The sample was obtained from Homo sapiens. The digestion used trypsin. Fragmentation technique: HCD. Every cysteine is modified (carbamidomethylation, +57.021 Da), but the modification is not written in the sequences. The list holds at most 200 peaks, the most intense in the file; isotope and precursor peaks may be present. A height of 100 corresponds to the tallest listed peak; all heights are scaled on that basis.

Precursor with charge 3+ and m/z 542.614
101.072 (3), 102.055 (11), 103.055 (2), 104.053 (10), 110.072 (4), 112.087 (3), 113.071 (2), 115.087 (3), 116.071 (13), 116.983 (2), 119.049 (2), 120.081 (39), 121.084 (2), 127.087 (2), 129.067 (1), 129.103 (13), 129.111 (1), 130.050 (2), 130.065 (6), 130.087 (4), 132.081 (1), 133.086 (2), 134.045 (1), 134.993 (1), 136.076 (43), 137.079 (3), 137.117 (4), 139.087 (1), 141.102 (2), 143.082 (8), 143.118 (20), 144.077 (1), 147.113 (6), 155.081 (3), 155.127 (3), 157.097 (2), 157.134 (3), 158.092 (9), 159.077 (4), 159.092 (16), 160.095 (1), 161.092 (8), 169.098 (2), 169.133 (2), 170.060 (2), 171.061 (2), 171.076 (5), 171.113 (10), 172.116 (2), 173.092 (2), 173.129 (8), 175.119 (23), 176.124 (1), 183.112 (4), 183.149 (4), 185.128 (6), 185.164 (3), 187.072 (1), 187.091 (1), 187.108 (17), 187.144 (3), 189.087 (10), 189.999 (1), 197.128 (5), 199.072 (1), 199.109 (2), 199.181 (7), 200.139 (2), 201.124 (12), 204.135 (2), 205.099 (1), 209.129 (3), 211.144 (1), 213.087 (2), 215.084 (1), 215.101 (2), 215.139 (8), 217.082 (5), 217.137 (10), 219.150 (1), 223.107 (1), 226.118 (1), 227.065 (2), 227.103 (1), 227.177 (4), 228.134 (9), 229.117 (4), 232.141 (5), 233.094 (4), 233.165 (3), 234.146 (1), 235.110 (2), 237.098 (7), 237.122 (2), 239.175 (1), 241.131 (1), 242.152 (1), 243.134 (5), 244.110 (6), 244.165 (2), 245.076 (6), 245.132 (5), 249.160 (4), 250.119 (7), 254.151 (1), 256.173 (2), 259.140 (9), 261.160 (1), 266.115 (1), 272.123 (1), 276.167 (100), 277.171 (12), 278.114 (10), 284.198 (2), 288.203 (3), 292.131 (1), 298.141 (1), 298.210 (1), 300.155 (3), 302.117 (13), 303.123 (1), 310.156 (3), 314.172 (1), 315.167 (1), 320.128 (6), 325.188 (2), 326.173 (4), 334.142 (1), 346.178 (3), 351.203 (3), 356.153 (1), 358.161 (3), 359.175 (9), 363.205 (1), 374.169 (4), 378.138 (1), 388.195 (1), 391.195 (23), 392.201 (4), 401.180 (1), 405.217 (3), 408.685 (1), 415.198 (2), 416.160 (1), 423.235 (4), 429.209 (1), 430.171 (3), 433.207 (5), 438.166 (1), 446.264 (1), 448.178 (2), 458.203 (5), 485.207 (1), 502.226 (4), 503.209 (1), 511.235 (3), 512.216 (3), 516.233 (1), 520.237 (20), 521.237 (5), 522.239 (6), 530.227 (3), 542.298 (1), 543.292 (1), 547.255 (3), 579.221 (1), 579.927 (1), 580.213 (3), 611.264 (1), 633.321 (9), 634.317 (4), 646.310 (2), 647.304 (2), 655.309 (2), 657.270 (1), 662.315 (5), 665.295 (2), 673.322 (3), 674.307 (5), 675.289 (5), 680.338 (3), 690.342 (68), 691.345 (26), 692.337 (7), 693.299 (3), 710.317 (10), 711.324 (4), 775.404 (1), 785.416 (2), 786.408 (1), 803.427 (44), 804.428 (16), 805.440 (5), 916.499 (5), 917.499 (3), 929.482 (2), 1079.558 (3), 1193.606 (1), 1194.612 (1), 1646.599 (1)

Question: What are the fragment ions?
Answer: 175.119 [y1 +R] | 276.167 [y2 +T] | 391.195 [y3 +N(deam)] | 520.237 [y4 +E] | 633.321 [y5 +L] | 690.342 [y6 +G] | 803.427 [y7 +L] | 189.087 [b2 +ST] | 320.128 [b3 +M] | 433.207 [b4 +I] | 547.255 [b5 +N] | 710.317 [b6 +Y] | 158.092 [y1-17] | 259.140 [y2-17] | 374.169 [y3-17] | 502.226 [y4-18] | 503.209 [y4-17] | 673.322 [y6-17] | 785.416 [y7-18] | 171.076 [b2-18] | 302.117 [b3-18] | 415.198 [b4-18] | 530.227 [b5-17] | 693.299 [b6-17] | 161.092 [a2] | 292.131 [a3] | 405.217 [a4] | 143.118 [int. LG-28] | 171.113 [int. LG] | 199.072 [int. N(deam)T-18] | 199.181 [int. LL-28] | 200.139 [int. IN-28] | 205.099 [int. TM-28] | 215.084 [int. TM-18] | 215.139 [int. LE-28] | 217.082 [int. N(deam)T] | 217.137 [int. MI-28] | 227.065 [int. EN(deam)-18] | 227.177 [int. LL] | 228.134 [int. IN] | 233.094 [int. TM] | 243.134 [int. LE] | 245.076 [int. EN(deam)] | 245.132 [int. MI] | 250.119 [int. NY-28] | 278.114 [int. NY] | 284.198 [int. LLG] | 300.155 [int. GLE] | 346.178 [int. TMI] | 358.161 [int. LEN(deam)] | 359.175 [int. MIN] | 522.239 [int. MINY] | 102.055 [E immonium] | 104.053 [M immonium] | 112.087 [R-17 immonium] | 136.076 [Y immonium] | 137.079 [Y immonium M+1] | 172.116 [int. LG M+1] | 176.124 [y1 M+1] | 277.171 [y2 M+1] | 303.123 [b3-18 M+1] | 392.201 [y3 M+1] | 521.237 [y4 M+1] | 691.345 [y6 M+1] | 711.324 [b6 M+1] | 804.428 [y7 M+1]

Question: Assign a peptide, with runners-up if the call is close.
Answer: STMINYLLGLEN(deam)TR (0.99)

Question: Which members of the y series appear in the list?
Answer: y1, y2, y3, y4, y5, y6 and y7.

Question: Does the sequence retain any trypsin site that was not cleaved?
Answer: No.